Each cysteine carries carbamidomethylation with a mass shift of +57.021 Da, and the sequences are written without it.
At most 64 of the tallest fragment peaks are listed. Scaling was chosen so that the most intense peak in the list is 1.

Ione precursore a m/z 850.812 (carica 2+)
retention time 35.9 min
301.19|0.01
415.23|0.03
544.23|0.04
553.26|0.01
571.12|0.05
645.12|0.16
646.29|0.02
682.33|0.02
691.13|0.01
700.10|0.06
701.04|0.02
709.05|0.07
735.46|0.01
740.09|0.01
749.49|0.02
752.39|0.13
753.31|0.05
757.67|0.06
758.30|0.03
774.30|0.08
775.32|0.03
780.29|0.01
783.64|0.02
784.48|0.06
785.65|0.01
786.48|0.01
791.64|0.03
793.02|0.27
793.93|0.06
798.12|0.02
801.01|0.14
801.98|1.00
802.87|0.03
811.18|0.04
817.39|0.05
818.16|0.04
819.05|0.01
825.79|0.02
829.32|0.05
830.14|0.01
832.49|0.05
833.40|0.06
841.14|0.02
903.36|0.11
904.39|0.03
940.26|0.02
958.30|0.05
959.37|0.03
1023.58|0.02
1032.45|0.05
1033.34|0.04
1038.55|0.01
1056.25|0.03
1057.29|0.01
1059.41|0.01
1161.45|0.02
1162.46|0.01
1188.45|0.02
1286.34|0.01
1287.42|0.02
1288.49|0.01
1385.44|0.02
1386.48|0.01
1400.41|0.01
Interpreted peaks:
* 301.19 = y_3
* 415.23 = y_4
* 544.23 = y_5
* 571.12 = b_6-H3PO4
* 645.12 = y_6
* 646.29 = y_6 isotope
* 700.10 = b_7-H3PO4
* 701.04 = b_7-H3PO4 isotope
* 757.67 = y_13^2+
* 774.30 = y_7
* 775.32 = y_7 isotope
* 798.12 = b_7
* 801.98 = precursor-H3PO4^2+
* 829.32 = b_8-H3PO4
* 830.14 = b_8-H3PO4 isotope
* 903.36 = y_8
* 904.39 = y_8 isotope
* 958.30 = b_9-H3PO4
* 959.37 = b_9-H3PO4 isotope
* 1032.45 = y_9
* 1033.34 = y_9 isotope
* 1056.25 = b_9
* 1057.29 = b_9 isotope
* 1059.41 = b_10-H3PO4
* 1188.45 = b_11-H3PO4
* 1286.34 = b_11
* 1287.42 = y_12-H3PO4
* 1288.49 = y_12-H3PO4 isotope
* 1400.41 = b_12
Proposed sequence: GEEGS[Phospho]EEEETENGPK
Estimated confidence: near certain, 99%
Chemical formula: C63H98N17O36P | Bond coverage: 8 of 14 | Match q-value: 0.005 | Source protein: RNA polymerase-associated protein CTR9 homolog (Ctr9, Q62018) | Order not fixed by the main ion series: G1-E2, E3-E6, G13-K15

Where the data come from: The sample was obtained from Mus musculus. Global hippocampal phosphoproteome profiling of the 5XFAD familial Alzheimer's disease mouse model versus wild-type mice across three ages (three, six and nine months) with equal numbers of males and females. These runs belong to the nine-month time point. Conditions of this sample: material: hippocampus; time: 9 months of age; extract: TiO2-enriched phosphopeptides. Cleaved with trypsin. Which instrument and fragmentation? LTQ Orbitrap Elite and CID. MS2 resolution: low (0.5 m/z tolerance).